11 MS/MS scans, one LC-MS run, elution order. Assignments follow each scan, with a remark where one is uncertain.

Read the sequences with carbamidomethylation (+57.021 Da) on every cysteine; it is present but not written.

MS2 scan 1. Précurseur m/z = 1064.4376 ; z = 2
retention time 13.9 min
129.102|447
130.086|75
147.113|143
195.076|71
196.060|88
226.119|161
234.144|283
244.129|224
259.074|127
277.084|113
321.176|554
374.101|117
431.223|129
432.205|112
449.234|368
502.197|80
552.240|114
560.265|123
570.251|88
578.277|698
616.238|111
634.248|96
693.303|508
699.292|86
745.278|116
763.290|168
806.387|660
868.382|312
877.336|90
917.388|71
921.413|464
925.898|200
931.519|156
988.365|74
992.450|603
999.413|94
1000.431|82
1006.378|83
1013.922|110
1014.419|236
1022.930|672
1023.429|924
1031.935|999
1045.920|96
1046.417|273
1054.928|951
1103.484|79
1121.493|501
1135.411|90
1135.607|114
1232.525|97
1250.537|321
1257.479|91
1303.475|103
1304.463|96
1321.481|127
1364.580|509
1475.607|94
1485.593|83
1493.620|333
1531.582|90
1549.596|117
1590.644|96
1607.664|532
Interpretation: EM(+15.99)DKNENEEADLDEQSSK isolated at M+1 (0.99)
Elemental formula: C82H131N23O41S
Backbone bonds with an ion: 17 of 17
Source protein: Protein phosphatase 1 regulatory subunit 12B (PPP1R12B, O60237)
Ion assignments: prec-CH4SO^2+ 1031.94, prec-H2O^2+ 1054.93, y5 578.28, y7 806.39, y9 992.45, y3 321.18, y14 1607.66, y12 1364.58, y6 693.30, y10 1121.49, y8 921.41, y1-H2O 129.10, y4 449.23, y13 1493.62, y11 1250.54, y15^2+ 868.38, y2 234.14, int DK 244.13, y16^2+ 925.90, b6 763.29, y1 147.11, y4-H2O 431.22, b2-H2O 259.07, b11 1321.48, y5-H2O 560.27, b13 1549.60, b3-H2O 374.10, b6-H2O 745.28, y10-H2O^2+ 552.24, b2 277.08, y4-NH3 432.21, b5-H2O 616.24, b11-H2O 1303.48, y11-H2O 1232.53, b11-NH3 1304.46, y14-NH3 1590.64, b5 634.25, y13-H2O 1475.61, y17^2+ 999.41, b11-CH4SO 1257.48, b9 1135.41, b13-H2O 1531.58, b7 877.34, b5-CH4SO 570.25, b6-CH4SO 699.29, b8 1006.38, b13-CH4SO 1485.59, b4-H2O 502.20, y10-H2O 1103.48, y1-NH3 130.09, b8-H2O 988.37, y16-NH3^2+ 917.39

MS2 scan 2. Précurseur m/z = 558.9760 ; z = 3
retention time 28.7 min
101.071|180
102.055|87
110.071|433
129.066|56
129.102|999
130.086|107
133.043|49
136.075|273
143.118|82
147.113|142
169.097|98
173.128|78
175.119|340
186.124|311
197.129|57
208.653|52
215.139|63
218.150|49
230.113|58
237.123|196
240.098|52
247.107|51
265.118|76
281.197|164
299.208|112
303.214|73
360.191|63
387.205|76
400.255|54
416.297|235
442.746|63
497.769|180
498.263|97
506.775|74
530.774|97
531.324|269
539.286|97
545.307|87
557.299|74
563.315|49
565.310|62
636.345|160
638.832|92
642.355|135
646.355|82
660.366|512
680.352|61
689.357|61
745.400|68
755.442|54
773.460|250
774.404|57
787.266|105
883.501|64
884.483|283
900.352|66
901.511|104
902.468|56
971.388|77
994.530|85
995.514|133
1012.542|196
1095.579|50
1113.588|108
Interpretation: GKLTYT(-18.01)QQLEDLKR (0.85)
Elemental formula: C74H123N21O23
Precursor mass error: -2.3 ppm
Backbone bonds with an ion: 12 of 13
Source protein: Myosin-7 (MYH7, P12883)
Ion assignments: y5 660.37, y1 175.12, b2 186.12, y7-NH3 884.48, immonium Y 136.08, y4 531.32, y3 416.30, int TY-CO 237.12, y8-NH3 1012.54, immonium Q 101.07, b3-H2O 281.20, y5-H2O 642.36, b3 299.21, y7 901.51, b2-NH3 169.10, immonium E 102.06, b5-H2O 545.31, b6 646.36, int TY 265.12, y8-NH3^2+ 506.78, y2 303.21, y12^2+ 745.40, y7-H2O 883.50, y7-NH3^2+ 442.75, int LT 215.14, y11-NH3^2+ 680.35, int LT-H2O 197.13, b8 902.47, b4 400.26, y6-H2O 755.44, y3^2+ 208.65, int YT(-18.01) 247.11, y9-NH3 1095.58, b5 563.32

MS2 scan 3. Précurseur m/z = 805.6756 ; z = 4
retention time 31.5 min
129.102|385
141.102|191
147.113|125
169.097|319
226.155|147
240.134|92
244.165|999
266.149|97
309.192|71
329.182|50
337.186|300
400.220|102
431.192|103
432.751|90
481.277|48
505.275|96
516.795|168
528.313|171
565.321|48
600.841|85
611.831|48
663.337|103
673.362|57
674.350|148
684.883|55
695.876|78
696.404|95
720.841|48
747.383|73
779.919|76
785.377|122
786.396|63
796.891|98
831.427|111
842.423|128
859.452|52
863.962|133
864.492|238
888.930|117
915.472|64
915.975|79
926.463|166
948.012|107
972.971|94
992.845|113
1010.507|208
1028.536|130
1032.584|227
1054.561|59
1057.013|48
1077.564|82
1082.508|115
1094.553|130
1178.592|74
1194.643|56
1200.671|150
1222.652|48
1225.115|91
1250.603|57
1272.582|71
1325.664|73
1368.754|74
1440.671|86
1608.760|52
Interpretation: unassigned

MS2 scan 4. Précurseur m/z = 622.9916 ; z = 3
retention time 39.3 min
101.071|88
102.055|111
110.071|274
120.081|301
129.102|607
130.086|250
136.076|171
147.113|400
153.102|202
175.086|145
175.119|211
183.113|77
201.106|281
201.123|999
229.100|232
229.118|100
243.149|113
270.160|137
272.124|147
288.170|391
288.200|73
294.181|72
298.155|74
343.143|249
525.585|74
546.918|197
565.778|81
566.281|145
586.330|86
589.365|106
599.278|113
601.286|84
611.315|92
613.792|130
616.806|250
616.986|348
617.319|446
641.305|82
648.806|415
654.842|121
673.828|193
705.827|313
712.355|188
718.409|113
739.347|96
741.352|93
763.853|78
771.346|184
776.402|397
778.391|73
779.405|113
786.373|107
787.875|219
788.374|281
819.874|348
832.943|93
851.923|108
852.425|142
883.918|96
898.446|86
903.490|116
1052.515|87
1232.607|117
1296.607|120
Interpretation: W(+15.99)LKDGVELTREETFK (0.40)
Ion assignments: y1-H2O 129.10, prec-NH3^3+ 617.32, y1 147.11, y13^2+ 776.40, a2 288.17, prec-H2O^3+ 616.99, immonium F 120.08, y1-NH3 130.09, y12^2+ 712.36, int DGV 272.12, a1 175.09, b14-H2O^2+ M+1 852.43, y11^2+ 654.84, b5-NH3 599.28, immonium E 102.06, b14-H2O^2+ 851.92, y14^2+ 832.94, b2-H2O 298.16, b13-H2O^2+ 778.39, y2 294.18

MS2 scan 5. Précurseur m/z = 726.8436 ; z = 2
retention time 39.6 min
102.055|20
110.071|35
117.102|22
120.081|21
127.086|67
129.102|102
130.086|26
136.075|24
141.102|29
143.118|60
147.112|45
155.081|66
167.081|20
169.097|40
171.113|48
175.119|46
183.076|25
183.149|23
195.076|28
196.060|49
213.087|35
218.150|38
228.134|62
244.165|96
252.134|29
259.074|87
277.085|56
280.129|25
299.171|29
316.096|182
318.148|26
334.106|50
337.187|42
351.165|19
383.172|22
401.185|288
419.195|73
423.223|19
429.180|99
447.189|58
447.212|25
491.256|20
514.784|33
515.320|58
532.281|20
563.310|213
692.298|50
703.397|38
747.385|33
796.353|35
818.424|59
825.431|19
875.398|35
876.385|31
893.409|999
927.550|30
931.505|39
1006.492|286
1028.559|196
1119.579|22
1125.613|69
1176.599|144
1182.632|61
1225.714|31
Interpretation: EM(+15.99)GIIPSW(+31.99)GGTTR (0.90)
Elemental formula: C61H97N17O22S
Precursor mass error: +0.8 ppm
Backbone bonds with an ion: 7 of 12
Source protein: Ethylmalonyl-CoA decarboxylase (ECHDC1, Q9NTX5)
Ion assignments: y8 893.41, y9 1006.49, b3-H2O 316.10, y11 1176.60, b4-H2O 429.18, b2-H2O 259.07, a4 419.20, int GI-CO 143.12, b4 447.19, b2 277.09, b3 334.11, y6-NH3 692.30, int GI 171.11, y1 175.12, y8-H2O 875.40, b2-CH4SO 213.09, y7 796.35, y8-NH3 876.39, int M(+15.99)GI 318.15, y8^2+ 447.21, y10 1119.58, y5 491.26, a1 102.06

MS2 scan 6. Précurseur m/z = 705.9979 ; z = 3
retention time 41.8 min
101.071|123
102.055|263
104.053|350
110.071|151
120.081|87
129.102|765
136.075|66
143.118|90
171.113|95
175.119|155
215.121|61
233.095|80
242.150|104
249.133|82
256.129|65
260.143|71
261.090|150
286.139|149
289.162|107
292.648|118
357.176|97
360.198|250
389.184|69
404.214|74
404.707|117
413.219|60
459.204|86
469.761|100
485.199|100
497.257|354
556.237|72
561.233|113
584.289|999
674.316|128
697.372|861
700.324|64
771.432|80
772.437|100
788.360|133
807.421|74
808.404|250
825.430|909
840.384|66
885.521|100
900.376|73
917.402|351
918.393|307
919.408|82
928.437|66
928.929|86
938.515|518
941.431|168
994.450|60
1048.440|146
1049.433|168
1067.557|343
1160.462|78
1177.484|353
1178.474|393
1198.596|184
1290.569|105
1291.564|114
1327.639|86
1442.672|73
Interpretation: KMEGDLNEMEIQLSHANR isolated at M+1 (0.60); alternatively KMEGDLN(+0.98)EMEIQLSHANR (0.25)
Either deamidation, or the instrument picked a heavier isotope.
Ion assignments (first sequence): y5 584.29, y7 825.43, y6 697.37, y8 938.52, y4 497.26, b10 1177.48, b8 917.40, immonium M 104.05, y9 1067.56, immonium E 102.06, y7-NH3 808.40, y3 360.20, y10 1198.60, y1 175.12, immonium H 110.07, int ME 261.09, int GDL 286.14, b9 1048.44, b7 788.36, b6 674.32, immonium Q 101.07, y5^2+ 292.65, y7-NH3^2+ 404.71, b11 M+1 1291.56, b5 561.23, y2 289.16, b11 1290.57, int IQ 242.15, y8^2+ 469.76, int LNE 357.18, b8^2+ 459.20, y11 1327.64, y4^2+ 249.13, int ME-CO 233.10, b10-NH3 1160.46, y7-H2O^2+ 404.21, y7-H2O 807.42, b8-NH3 900.38, b2 260.14, b3 389.18, y16^2+ 928.44, y7^2+ 413.22

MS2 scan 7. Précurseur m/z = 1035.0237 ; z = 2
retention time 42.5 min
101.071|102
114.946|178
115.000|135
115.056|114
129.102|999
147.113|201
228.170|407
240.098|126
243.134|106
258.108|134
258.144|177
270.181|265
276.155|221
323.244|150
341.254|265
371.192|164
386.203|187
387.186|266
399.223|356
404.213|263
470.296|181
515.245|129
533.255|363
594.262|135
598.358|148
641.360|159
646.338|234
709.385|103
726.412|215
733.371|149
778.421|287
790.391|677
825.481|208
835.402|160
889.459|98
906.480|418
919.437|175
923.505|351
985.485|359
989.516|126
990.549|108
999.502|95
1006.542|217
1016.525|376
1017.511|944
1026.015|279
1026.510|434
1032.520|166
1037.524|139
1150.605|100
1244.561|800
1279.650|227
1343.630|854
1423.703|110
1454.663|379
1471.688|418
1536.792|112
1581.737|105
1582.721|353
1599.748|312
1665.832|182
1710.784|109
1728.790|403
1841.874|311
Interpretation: VKLEQQVD(-18.01)DLEGSLEQEK (0.45); alternatively VKLEQQVDD(-18.01)LEGSLEQEK (0.45)
The fragments leave the site open.
Ion assignments (first sequence): y1-H2O 129.10, y12 1343.63, y11 1244.56, y7 790.39, prec-NH3^2+ 1026.51, y13 1471.69, b2 228.17, y15 1728.79, y13-NH3 1454.66, y4 533.26, y17^2+ 985.49, y14-NH3 1582.72, y14 1599.75, y16 1841.87, prec-H2O^2+ 1026.02, y3-NH3 387.19, b3 341.25, y3 404.21, y5 646.34, b11 1279.65, y2 276.16, b6 726.41, b7 825.48, y1 147.11, y3-H2O 386.20, b15 1665.83, b4 470.30, y2-H2O 258.14, y8 919.44, y9 1032.52, int LEQ 371.19, b3-H2O 323.24, y6 733.37, b5 598.36, b9 1037.52, int EQ 258.11, y4-H2O 515.25, int EQ-H2O 240.10, b14 1536.79, b13 1423.70, y15-H2O 1710.78, int LE 243.13, y14-H2O 1581.74, b6-NH3 709.39, immonium Q 101.07, b10 1150.61

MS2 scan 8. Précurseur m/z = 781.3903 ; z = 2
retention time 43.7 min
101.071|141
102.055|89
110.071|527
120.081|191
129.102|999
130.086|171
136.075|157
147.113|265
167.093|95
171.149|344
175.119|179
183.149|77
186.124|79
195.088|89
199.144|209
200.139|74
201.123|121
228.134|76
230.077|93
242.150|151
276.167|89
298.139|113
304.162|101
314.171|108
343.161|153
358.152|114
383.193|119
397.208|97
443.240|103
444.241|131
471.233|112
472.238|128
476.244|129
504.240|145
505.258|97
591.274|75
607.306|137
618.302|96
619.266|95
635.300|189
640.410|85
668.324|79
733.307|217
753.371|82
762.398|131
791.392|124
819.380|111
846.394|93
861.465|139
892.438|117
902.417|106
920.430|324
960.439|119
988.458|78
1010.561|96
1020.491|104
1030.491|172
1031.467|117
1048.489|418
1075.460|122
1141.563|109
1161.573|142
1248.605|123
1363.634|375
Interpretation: VVDSLQT(+27.99)SLDAETR (0.60); alternatively VVDSLQTS(+27.99)LDAETR (0.15); alternatively VVDSLQTSLDAET(+27.99)R (0.10)
The fragments leave the site open.
Ion assignments (first sequence): y9 1048.49, y12 1363.63, a2 171.15, y8 920.43, b2 199.14, y1 175.12, y10 1161.57, immonium Q 101.07, y4 476.24, y7 791.39, y11 1248.61, b4-H2O 383.19, y9-NH3 1031.47, b3 314.17, y8-H2O 902.42, immonium E 102.06, y2 276.17, b7-H2O 753.37, y5 591.27

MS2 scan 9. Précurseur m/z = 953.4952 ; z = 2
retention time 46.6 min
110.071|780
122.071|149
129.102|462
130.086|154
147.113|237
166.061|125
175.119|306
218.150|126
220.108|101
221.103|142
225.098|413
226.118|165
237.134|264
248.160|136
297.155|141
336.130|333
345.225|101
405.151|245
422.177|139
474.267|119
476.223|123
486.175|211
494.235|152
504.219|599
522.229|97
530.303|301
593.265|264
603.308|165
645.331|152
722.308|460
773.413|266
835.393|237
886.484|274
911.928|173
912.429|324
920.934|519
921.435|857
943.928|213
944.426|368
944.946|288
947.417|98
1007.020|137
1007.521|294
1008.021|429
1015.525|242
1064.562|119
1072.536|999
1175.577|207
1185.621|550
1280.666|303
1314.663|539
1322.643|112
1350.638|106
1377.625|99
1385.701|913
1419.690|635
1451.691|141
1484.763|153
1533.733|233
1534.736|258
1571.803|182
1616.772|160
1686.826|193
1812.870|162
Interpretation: VKNLTEEM(+31.99)AGLDEIIAK (0.40)
Ion assignments: y1-H2O 129.10, y1 147.11, y1-NH3 130.09, y13 1451.69, y2 218.15, y12 1350.64

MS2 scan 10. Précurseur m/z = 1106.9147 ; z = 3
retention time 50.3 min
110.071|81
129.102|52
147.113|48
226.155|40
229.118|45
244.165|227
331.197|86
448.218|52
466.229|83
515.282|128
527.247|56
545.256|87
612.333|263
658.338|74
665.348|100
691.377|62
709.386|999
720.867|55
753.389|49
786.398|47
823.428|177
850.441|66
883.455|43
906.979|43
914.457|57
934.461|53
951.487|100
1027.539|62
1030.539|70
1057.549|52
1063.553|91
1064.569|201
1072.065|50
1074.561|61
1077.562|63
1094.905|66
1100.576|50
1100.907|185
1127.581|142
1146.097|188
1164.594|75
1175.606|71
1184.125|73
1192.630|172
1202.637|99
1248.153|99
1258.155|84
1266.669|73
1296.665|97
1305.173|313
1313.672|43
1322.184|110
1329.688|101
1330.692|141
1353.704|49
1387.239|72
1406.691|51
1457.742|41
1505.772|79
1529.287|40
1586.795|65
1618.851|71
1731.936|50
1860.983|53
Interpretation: LDSTQLQQLHNQVLLEQHQLQNPPPSSPK isolated at M+1 (0.99)
Elemental formula: C144H233N43O47
Backbone bonds with an ion: 23 of 28
Source protein: Myopalladin (MYPN, Q86TC9)
Ion assignments: y7 709.39, b22^2+ 1305.17, y6 612.33, y2 244.17, y10 1064.57, y20^2+ 1146.10, prec-NH3^3+ 1100.91, y8 823.43, y11 1192.63, b19^2+ 1127.58, y23^2+ 1330.69, y5 515.28, y23-NH3^2+ 1322.18, y12 1329.69, y12^2+ 665.35, y9 951.49, b21^2+ 1248.15, y21^2+ 1202.64, b22-NH3^2+ 1296.67, b18^2+ 1063.55, b5 545.26, y3 331.20, y22-NH3^2+ 1258.16, int PPPSS 466.23, immonium H 110.07, b13 1505.77, b10 1164.59, b6 658.34, y22^2+ 1266.67, b20^2+ 1184.13, y24^2+ 1387.24, y11-NH3 1175.61, b14 1618.85, y27^3+ 1030.54, y15^2+ 850.44, y14 1586.80, y19^2+ 1077.56, b9 1027.54, y7-H2O 691.38, b8 914.46, b5-H2O 527.25, y13-NH3^2+ 720.87, b16 1860.98, y9-NH3 934.46, y1-H2O 129.10, b12 1406.69, b15 1731.94, prec-H2O^3+ 1100.58, b13^2+ 753.39, b23^2+ 1353.70, y1 147.11, b7 786.40, b2 229.12, y16^2+ 906.98, y13 1457.74, y2-H2O 226.16

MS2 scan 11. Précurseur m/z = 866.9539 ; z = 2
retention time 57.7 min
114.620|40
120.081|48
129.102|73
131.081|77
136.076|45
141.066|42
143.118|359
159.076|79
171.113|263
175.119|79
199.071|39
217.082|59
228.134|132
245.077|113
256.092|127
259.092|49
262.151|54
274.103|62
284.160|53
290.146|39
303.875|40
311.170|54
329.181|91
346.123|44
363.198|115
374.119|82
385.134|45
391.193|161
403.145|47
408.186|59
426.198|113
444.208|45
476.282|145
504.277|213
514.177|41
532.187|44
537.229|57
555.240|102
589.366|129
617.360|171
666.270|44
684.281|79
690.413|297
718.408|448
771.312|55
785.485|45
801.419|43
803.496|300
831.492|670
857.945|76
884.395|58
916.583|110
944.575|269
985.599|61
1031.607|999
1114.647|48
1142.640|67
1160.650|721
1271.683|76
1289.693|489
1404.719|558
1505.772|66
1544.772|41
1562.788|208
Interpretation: GLGTDEESILTLLT(+27.99)SR (0.50); alternatively GLGTDEESILTLLTS(+27.99)R (0.20); alternatively GLGTDEESILT(+27.99)LLTSR (0.15)
The fragments leave the site open.
Source protein: Annexin A5 (ANXA5, P08758)
Ion assignments (first sequence): y9 1031.61, y10 1160.65, y7 831.49, y12 1404.72, y11 1289.69, y6 718.41, a2 143.12, y8 944.58, b2 171.11, y4 504.28, y14 1562.79, y5 617.36, y3 391.19, b3 228.13, int GTD-H2O 256.09, b5-H2O 426.20, int DE 245.08, b6-H2O 555.24, b4 329.18, int DEE 374.12, y1 175.12, b7-H2O 684.28, int GT 159.08, int GT-CO 131.08, y11-H2O 1271.68, prec-H2O^2+ 857.95, y10-H2O 1142.64, y13 1505.77, int GTD 274.10, int TD 217.08, b9-H2O 884.40, b8-H2O 771.31, y2 262.15, b4-H2O 311.17, int EE 259.09, int GTDE 403.15, b5 444.21, int TDE 346.12, int GT-H2O 141.07, y14-H2O 1544.77, int TD-H2O 199.07

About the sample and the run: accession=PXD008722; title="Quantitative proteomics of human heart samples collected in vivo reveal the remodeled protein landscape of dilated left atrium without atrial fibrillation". Sample from Homo sapiens. Experimental condition: material: right atrium biopsy; clinical group: mitral valve regurgitation; fraction: 3. Digested with trypsin. For these measurements the instrument was Q Exactive and fragmentation was done by HCD.